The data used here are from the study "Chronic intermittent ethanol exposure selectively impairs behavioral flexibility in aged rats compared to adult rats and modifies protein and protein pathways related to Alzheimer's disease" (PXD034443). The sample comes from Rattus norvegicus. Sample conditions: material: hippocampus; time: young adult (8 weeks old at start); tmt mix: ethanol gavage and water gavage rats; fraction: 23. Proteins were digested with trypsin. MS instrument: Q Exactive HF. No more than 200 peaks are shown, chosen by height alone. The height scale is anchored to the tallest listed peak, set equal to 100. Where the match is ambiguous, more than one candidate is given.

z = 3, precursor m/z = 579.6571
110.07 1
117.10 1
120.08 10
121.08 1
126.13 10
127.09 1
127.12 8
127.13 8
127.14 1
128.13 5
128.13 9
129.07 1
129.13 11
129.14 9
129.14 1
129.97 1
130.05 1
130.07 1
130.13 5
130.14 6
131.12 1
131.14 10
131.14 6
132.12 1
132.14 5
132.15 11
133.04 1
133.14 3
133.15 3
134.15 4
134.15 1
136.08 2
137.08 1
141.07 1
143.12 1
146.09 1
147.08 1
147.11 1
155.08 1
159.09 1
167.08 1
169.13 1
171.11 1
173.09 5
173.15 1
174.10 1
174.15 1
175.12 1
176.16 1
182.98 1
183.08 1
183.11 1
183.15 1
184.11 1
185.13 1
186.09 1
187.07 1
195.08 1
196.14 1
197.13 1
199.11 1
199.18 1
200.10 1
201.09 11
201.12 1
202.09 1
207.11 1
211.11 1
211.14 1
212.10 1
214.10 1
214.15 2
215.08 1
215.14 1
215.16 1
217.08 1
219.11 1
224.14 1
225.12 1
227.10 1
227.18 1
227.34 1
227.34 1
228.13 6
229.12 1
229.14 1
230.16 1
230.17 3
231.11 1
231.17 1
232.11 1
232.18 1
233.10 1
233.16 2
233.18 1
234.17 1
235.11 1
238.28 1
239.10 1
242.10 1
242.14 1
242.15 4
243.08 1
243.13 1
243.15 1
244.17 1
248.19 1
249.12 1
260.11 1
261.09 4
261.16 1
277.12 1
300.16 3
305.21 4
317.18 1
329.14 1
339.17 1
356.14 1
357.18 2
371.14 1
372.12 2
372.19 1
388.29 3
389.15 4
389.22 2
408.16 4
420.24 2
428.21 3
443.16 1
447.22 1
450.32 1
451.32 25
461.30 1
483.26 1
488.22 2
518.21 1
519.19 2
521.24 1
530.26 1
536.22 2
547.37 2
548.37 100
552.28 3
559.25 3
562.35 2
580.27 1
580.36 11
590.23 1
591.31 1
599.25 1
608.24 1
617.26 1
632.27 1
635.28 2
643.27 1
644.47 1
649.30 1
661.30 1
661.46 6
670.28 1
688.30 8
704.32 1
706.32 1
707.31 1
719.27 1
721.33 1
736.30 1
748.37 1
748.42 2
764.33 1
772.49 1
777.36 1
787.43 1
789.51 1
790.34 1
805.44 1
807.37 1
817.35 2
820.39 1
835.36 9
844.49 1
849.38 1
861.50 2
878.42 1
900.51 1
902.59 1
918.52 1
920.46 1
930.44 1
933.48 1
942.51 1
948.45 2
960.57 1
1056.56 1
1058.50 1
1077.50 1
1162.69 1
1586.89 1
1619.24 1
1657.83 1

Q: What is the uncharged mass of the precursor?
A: From (m/z − 1.00728) × 3 we get 1735.949 Da.

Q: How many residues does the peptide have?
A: A total of 12 residues.

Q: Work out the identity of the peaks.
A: 451.32 [y1+], 548.37 [y2+], 661.46 [y3+], 789.51 [y4+], 902.59 [y5+], 201.09 [b2+], 300.16 [b3+], 428.21 [b4+], 559.25 [b5+], 688.30 [b6+], 835.36 [b7+], 948.45 [b8+], 772.49 [y4-NH3+], 183.08 [b2-H2O+], 670.28 [b6-H2O+], 930.44 [b8-H2O+], 1058.50 [b9-H2O+], 173.09 [a2+], 807.37 [a7+], 183.15 [internal-LP-CO], 201.12 [internal-EV-CO], 211.11 [internal-EV-H2O], 211.14 [internal-LP], 214.15 [internal-IQ-CO], 228.13 [internal-VQ], 229.12 [internal-EV], 232.11 [internal-QM-CO], 233.10 [internal-ME-CO], 233.16 [internal-FI-CO], 242.15 [internal-IQ], 243.08 [internal-ME-H2O], 249.12 [internal-EF-CO], 260.11 [internal-QM], 261.09 [internal-ME], 261.16 [internal-FI], 277.12 [internal-EF], 339.17 [internal-EVQ-H2O], 357.18 [internal-EVQ], 371.14 [internal-QME-H2O], 389.15 [internal-QME], 389.22 [internal-FIQ], 408.16 [internal-MEF], 488.22 [internal-EVQM], 521.24 [internal-MEFI], 536.22 [internal-QMEF], 120.08 [imm(F)], 305.21 [cleaved tag], 126.13 [tag reporter], 127.12 [tag reporter], 127.13 [tag reporter], 127.14 [tag reporter], 128.13 [tag reporter], 128.13 [tag reporter], 129.13 [tag reporter], 129.14 [tag reporter], 129.14 [tag reporter], 130.13 [tag reporter], 130.14 [tag reporter], 131.14 [tag reporter], 131.14 [tag reporter], 132.14 [tag reporter], 132.15 [tag reporter], 133.14 [tag reporter], 133.15 [tag reporter], 134.15 [tag reporter], 134.15 [tag reporter], 121.08 [imm(F) isotope], 174.10 [a2+ isotope], 202.09 [b2+ isotope], 215.16 [internal-IQ-CO isotope], 229.14 [internal-VQ isotope], 234.17 [internal-FI-CO isotope], 243.15 [internal-IQ isotope]

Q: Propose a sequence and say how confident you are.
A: AEVQMEFIQLPK(+304.21) [99%]

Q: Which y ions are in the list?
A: y1, y2, y3, y4 and y5.